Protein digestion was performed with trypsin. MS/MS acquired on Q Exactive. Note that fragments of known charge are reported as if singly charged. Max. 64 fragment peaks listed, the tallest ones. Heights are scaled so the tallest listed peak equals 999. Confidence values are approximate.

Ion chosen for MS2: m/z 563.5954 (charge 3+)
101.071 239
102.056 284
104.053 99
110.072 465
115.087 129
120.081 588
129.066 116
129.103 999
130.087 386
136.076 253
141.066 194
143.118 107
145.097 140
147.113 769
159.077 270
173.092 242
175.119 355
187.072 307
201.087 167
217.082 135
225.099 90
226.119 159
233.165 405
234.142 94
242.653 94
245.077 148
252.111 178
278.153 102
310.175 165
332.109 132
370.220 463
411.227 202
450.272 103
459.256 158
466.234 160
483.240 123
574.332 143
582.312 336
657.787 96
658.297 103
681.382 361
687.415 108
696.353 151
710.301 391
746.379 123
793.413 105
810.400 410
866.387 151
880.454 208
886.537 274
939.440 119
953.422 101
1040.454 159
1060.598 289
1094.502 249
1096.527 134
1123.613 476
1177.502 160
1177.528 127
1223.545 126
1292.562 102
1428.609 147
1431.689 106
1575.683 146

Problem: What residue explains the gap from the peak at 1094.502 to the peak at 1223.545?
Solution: The step is 129.043; glutamate (E) has residue mass 129.043 and matches it.

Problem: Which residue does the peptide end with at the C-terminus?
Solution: Lysine (K)

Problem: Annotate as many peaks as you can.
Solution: 102.056 -> imm E, 104.053 -> imm M, 110.072 -> imm H, 120.081 -> imm F, 129.103 -> y1-18, 130.087 -> y1-17, 147.113 -> y1, 233.165 -> a2, 278.153 -> y2, 332.109 -> DES internal, 466.234 -> y4, 657.787 -> y12^2, 710.301 -> y6, 866.387 -> y8, 953.422 -> y9, 1040.454 -> y10, 1094.502 -> b10, 1177.528 -> y11, 1223.545 -> b11, 1292.562 -> b12-18, 1428.609 -> y13, 1575.683 -> y14

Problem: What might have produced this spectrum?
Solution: LFNHHSSGVDESTMK
Conf.: very high, 99%

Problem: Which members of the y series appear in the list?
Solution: y1, y2, y4, y6, y8, y9, y10, y11, y12, y13 and y14.